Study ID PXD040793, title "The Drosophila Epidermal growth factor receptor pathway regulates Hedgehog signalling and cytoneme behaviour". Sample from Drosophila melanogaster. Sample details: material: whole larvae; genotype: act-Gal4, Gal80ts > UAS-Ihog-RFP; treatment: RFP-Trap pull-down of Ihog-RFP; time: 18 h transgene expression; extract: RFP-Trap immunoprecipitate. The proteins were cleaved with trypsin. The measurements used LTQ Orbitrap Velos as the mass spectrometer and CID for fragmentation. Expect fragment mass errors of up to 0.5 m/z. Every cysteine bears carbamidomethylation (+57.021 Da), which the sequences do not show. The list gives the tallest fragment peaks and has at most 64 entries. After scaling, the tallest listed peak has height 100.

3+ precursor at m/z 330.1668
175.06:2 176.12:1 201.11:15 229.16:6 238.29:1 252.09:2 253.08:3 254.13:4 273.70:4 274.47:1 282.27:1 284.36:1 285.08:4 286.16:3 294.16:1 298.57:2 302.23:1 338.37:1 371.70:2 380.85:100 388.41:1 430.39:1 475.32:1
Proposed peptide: DIVDAHYR
Estimated confidence: 99%
Modifications: none | Molecular formula: C43H65N13O14 | Precursor mass error: +1.2 ppm | Share of listed intensity explained: 79% | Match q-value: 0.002
Fragment ions: 273.70 y4++; 380.85 y6++; 229.16 b2+; 201.11 a2+